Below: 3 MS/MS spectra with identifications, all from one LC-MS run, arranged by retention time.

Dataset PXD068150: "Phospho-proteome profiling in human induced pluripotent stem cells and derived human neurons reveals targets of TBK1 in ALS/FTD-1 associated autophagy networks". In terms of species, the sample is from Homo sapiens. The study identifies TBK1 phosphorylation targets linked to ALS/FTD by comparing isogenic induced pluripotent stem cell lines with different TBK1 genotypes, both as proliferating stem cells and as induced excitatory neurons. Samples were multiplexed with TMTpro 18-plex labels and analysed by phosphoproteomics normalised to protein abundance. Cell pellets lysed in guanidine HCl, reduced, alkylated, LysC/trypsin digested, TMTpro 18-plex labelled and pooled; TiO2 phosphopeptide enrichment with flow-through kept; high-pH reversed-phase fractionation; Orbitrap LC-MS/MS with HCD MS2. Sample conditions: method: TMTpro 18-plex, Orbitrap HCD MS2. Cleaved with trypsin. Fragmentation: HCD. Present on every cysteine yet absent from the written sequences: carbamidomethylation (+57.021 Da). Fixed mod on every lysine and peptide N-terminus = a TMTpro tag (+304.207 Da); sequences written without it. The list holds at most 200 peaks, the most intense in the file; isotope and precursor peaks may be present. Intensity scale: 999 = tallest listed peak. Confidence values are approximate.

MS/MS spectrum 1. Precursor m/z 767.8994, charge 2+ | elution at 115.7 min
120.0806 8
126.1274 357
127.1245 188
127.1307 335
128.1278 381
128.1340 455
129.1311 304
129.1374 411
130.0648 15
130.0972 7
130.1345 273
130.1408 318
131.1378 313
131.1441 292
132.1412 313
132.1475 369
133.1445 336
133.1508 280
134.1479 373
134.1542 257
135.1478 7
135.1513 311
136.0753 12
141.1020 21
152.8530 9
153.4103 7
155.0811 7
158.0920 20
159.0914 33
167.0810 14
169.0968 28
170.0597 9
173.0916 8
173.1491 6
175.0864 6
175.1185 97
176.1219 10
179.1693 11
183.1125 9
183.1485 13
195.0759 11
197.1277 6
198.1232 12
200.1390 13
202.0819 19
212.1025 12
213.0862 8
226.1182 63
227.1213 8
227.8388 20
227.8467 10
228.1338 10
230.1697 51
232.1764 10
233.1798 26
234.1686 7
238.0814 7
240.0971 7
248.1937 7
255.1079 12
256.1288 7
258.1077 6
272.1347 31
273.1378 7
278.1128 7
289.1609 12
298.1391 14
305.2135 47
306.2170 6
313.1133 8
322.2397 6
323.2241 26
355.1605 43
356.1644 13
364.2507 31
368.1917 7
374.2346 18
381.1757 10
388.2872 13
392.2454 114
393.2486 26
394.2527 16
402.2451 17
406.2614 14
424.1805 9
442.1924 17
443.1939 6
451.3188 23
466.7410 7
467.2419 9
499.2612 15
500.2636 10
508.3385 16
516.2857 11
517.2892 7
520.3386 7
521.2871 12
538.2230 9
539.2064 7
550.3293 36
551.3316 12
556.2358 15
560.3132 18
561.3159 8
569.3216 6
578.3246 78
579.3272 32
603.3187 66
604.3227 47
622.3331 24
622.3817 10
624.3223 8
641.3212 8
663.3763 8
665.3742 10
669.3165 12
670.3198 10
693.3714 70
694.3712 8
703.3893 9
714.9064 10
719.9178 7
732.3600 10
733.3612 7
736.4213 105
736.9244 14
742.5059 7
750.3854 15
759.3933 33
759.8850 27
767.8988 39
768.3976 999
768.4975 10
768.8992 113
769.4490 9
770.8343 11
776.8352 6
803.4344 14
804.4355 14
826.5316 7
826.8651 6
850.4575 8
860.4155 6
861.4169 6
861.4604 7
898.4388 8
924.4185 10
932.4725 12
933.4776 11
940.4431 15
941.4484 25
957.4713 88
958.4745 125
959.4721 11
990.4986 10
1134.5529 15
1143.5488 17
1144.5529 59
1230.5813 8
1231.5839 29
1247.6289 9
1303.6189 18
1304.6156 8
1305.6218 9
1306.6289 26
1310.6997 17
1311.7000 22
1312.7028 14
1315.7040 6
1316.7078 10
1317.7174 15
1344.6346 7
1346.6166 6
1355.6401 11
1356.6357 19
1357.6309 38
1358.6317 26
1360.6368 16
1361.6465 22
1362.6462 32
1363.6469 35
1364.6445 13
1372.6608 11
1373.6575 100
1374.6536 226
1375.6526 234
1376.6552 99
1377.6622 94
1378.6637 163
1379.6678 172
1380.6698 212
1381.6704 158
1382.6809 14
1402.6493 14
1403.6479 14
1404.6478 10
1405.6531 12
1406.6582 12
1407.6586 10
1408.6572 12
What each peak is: 175.1185 (y1 +R), 289.1609 (y2 +N), 402.2451 (y3 +L), 516.2857 (y4 +N), 603.3187 (y5 +S), 732.3600 (y6 +E), 860.4155 (y7 +Q), 957.4713 (y8 +P), 1143.5488 (y9 +W), 392.2454 (b1 +S), 578.3246 (b2 +W), 803.4344 (b4 +PQ), 932.4725 (b5 +E), 158.0920 (y1-NH3), 272.1347 (y2-NH3), 499.2612 (y4-NH3), 940.4431 (y8-NH3), 560.3132 (b2-H2O), 364.2507 (a1), 550.3293 (a2), 767.8988 (precursor^2), 355.1605 (int. PQE), 442.1924 (int. PQES), 556.2358 (int. PQESN), 669.3165 (int. PQESNL), 159.0914 (imm(W)), 305.2135 (whole tag), 126.1274 (reporter ion), 127.1245 (reporter ion), 127.1307 (reporter ion), 128.1278 (reporter ion), 128.1340 (reporter ion), 129.1311 (reporter ion), 129.1374 (reporter ion), 130.1345 (reporter ion), 130.1408 (reporter ion), 131.1378 (reporter ion), 131.1441 (reporter ion), 132.1412 (reporter ion), 132.1475 (reporter ion), 133.1445 (reporter ion), 133.1508 (reporter ion), 134.1479 (reporter ion), 134.1542 (reporter ion), 135.1478 (reporter ion), 135.1513 (reporter ion), 176.1219 (y1 M+1), 273.1378 (y2-NH3 M+1), 306.2170 (whole tag M+1), 356.1644 (int. PQE M+1), 393.2486 (b1 M+1), 443.1939 (int. PQES M+1), 500.2636 (y4-NH3 M+1), 517.2892 (y4 M+1), 551.3316 (a2 M+1), 561.3159 (b2-H2O M+1), 579.3272 (b2 M+1), 604.3227 (y5 M+1), 670.3198 (int. PQESNL M+1), 733.3612 (y6 M+1), 804.4355 (b4 M+1), 861.4169 (y7 M+1), 933.4776 (b5 M+1)
Plausible peptides:
1. SWPQESNLNR (very strong, 99%)
PTMs: only the fixed ones | Precursor mass error: -1.2 ppm | Explained intensity: 61% | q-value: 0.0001 | Taxon: Homo sapiens

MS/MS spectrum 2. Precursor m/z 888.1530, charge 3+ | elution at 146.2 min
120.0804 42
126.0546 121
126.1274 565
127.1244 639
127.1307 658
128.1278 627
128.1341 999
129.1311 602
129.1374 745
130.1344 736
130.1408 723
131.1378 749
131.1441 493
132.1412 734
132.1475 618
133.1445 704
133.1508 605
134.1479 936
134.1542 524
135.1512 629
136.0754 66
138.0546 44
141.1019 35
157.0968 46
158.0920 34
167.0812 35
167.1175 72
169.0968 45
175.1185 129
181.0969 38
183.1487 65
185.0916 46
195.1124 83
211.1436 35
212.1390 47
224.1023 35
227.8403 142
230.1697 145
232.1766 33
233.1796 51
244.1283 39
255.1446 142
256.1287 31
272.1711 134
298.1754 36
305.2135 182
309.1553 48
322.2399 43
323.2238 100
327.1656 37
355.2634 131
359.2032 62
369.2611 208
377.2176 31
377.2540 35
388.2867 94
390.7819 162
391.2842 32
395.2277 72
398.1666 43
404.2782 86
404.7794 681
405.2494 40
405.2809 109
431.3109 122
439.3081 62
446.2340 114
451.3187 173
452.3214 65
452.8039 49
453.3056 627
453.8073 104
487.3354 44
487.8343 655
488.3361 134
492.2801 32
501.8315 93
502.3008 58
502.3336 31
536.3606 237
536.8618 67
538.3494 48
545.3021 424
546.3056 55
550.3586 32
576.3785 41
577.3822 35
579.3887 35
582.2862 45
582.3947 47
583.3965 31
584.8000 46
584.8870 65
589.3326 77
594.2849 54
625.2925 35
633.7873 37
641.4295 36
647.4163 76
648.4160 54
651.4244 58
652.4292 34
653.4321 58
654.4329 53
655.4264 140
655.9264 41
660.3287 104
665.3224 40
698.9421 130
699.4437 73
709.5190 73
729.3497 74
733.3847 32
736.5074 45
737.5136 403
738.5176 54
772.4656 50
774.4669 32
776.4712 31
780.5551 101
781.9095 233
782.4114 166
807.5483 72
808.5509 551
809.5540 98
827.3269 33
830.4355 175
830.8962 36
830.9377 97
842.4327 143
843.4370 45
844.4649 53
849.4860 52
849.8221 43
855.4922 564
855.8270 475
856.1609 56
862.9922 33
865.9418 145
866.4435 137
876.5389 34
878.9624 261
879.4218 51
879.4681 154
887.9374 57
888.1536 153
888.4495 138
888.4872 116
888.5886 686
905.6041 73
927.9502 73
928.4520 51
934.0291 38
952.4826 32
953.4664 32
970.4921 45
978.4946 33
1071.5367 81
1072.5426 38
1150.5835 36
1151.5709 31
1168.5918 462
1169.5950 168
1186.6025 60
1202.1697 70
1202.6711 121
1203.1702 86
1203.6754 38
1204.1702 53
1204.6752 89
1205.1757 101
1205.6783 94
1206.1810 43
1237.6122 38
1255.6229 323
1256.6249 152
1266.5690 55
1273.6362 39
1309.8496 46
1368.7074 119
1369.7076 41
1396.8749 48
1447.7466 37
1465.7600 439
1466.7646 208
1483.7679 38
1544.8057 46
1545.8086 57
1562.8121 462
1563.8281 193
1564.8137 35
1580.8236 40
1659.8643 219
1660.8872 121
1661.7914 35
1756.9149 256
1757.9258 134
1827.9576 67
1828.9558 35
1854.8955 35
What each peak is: 175.1185 (y1 +R), 272.1711 (y2 +P), 359.2032 (y3 +S), 446.2340 (y4 +S), 545.3021 (y5 +V), 660.3287 (y6 +D), 827.3269 (y7 +S(ph)), 1266.5690 (y11), 633.7873 (y11^2), 830.8962 (y15^2), 879.4218 (y16^2 +P), 1854.8955 (y17 +P), 927.9502 (y17^2), 737.5136 (b1 +K), 369.2611 (b1^2), 808.5509 (b2 +A), 404.7794 (b2^2), 905.6041 (b3 +P), 453.3056 (b3^2), 501.8315 (b4^2 +P), 550.3586 (b5^2 +P), 1309.8496 (b7 +PI), 655.4264 (b7^2), 1396.8749 (b8 +S), 698.9421 (b8^2), 158.0920 (y1-NH3), 255.1446 (y2-NH3), 729.3497 (y7-H3PO4), 842.4327 (y8-H3PO4), 970.4921 (y9-H3PO4), 1071.5367 (y10-H3PO4), 1168.5918 (y11-H3PO4), 584.8000 (y11-H3PO4^2), 1255.6229 (y12-H3PO4), 1368.7074 (y13-H3PO4), 1465.7600 (y14-H3PO4), 733.3847 (y14-H3PO4^2), 1562.8121 (y15-H3PO4), 781.9095 (y15-H3PO4^2), 1659.8643 (y16-H3PO4), 830.4355 (y16-H3PO4^2), 1756.9149 (y17-H3PO4), 878.9624 (y17-H3PO4^2), 1827.9576 (y18-H3PO4), 709.5190 (a1), 780.5551 (a2), 855.4922 (precursor-H3PO4^3), 888.1536 (precursor^3), 141.1019 (int. AP-CO), 157.0968 (int. SP-CO), 167.0812 (int. SP-H2O), 167.1175 (int. PP-CO), 169.0968 (int. AP), 183.1487 (int. PI-CO), 185.0916 (int. SP), 195.1124 (int. PP), 211.1436 (int. PI), 298.1754 (int. PIS), 309.1553 (int. PTQ-H2O), 327.1656 (int. PTQ), 395.2277 (int. PPIS), 405.2494 (int. PPPI), 492.2801 (int. PPPIS), 502.3008 (int. PPPPI), 589.3326 (int. PPPPIS), 305.2135 (whole tag), 126.1274 (reporter ion), 127.1244 (reporter ion), 127.1307 (reporter ion), 128.1278 (reporter ion), 128.1341 (reporter ion), 129.1311 (reporter ion), 129.1374 (reporter ion), 130.1344 (reporter ion), 130.1408 (reporter ion), 131.1378 (reporter ion), 131.1441 (reporter ion), 132.1412 (reporter ion), 132.1475 (reporter ion), 133.1445 (reporter ion), 133.1508 (reporter ion), 134.1479 (reporter ion), 134.1542 (reporter ion), 135.1512 (reporter ion), 405.2809 (b2^2 M+1), 453.8073 (b3^2 M+1), 502.3336 (b4^2 M+1), 546.3056 (y5 M+1), 655.9264 (b7^2 M+1), 699.4437 (b8^2 M+1), 738.5176 (b1 M+1), 782.4114 (y15-H3PO4^2 M+1), 809.5540 (b2 M+1), 830.9377 (y16-H3PO4^2 M+1), 843.4370 (y8-H3PO4 M+1), 855.8270 (precursor-H3PO4^3 M+1), 856.1609 (precursor-H3PO4^3 M+2), 879.4681 (y17-H3PO4^2 M+1), 888.4872 (precursor^3 M+1), 928.4520 (y17^2 M+1), 1072.5426 (y10-H3PO4 M+1), 1169.5950 (y11-H3PO4 M+1), 1256.6249 (y12-H3PO4 M+1), 1369.7076 (y13-H3PO4 M+1), 1466.7646 (y14-H3PO4 M+1), 1563.8281 (y15-H3PO4 M+1), 1757.9258 (y17-H3PO4 M+1), 1828.9558 (y18-H3PO4 M+1)
Plausible peptides:
1. KAPPPPISPTQLS(ph)DVSSPR (very strong, 99%)
PTMs: phosphorylation on S13 | Precursor mass error: -0.6 ppm | Explained intensity: 78% | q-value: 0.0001 | Taxon: Homo sapiens

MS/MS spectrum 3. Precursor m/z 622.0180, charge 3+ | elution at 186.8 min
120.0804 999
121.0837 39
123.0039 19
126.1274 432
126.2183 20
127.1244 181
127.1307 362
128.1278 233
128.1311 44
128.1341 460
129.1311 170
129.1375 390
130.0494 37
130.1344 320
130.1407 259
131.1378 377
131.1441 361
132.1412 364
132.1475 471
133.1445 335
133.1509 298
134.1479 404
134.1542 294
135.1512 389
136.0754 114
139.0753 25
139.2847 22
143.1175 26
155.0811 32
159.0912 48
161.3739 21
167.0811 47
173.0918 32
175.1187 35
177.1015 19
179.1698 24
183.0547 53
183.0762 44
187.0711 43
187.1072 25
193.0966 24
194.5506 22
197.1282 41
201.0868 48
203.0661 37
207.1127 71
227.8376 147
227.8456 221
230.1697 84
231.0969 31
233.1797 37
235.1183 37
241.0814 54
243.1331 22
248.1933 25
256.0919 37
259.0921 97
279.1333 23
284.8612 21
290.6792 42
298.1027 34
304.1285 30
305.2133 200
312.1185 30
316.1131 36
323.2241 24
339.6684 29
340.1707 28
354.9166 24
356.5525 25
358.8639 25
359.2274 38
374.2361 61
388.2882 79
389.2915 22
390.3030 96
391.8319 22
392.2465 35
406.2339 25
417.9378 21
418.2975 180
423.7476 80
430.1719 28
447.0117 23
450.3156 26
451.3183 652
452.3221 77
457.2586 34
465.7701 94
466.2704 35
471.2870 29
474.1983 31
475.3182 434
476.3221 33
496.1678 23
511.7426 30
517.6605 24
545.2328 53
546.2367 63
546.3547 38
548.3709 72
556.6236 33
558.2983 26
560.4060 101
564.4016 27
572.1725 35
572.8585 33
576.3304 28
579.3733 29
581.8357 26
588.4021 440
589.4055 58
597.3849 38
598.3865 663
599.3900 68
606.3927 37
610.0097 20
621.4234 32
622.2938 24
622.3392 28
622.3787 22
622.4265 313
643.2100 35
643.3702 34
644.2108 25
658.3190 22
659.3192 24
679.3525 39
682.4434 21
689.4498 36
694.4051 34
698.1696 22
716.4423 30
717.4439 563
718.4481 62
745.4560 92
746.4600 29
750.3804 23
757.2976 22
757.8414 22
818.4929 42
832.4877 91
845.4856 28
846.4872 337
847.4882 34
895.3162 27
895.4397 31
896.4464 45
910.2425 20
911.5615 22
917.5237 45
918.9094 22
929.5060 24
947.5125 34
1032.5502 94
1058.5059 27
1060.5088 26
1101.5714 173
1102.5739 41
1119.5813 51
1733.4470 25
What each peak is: 451.3183 (y1 +K), 598.3865 (y2 +F), 745.4560 (y3 +F), 832.4877 (y4 +S), 947.5125 (y5 +D), 418.2975 (b1 +I), 475.3182 (b2 +G), 588.4021 (b3 +I), 717.4439 (b4 +E), 846.4872 (b5 +E), 917.5237 (b6 +A), 1032.5502 (b7 +D), 1119.5813 (b8 +S), 929.5060 (y5-H2O), 1101.5714 (b8-H2O), 390.3030 (a1), 560.4060 (a3), 689.4498 (a4), 818.4929 (a5), 173.0918 (int. EA-CO), 183.0762 (int. EA-H2O), 187.0711 (int. AD), 201.0868 (int. EA), 203.0661 (int. DS), 231.0969 (int. EE-CO), 241.0814 (int. EE-H2O), 243.1331 (int. IE), 259.0921 (int. EE), 298.1027 (int. EAD-H2O), 316.1131 (int. EAD), 120.0804 (imm(F)), 305.2133 (whole tag), 126.1274 (reporter ion), 127.1244 (reporter ion), 127.1307 (reporter ion), 128.1278 (reporter ion), 128.1311 (reporter ion), 128.1341 (reporter ion), 129.1311 (reporter ion), 129.1375 (reporter ion), 130.1344 (reporter ion), 130.1407 (reporter ion), 131.1378 (reporter ion), 131.1441 (reporter ion), 132.1412 (reporter ion), 132.1475 (reporter ion), 133.1445 (reporter ion), 133.1509 (reporter ion), 134.1479 (reporter ion), 134.1542 (reporter ion), 135.1512 (reporter ion), 121.0837 (imm(F) M+1), 452.3221 (y1 M+1), 476.3221 (b2 M+1), 589.4055 (b3 M+1), 599.3900 (y2 M+1), 718.4481 (b4 M+1), 746.4600 (y3 M+1), 847.4882 (b5 M+1), 1102.5739 (b8-H2O M+1)
Plausible peptides:
1. IGIEEADSFFK (very strong, 99%)
PTMs: only the fixed ones | Precursor mass error: +2.5 ppm | Explained intensity: 76% | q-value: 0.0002 | Taxon: Homo sapiens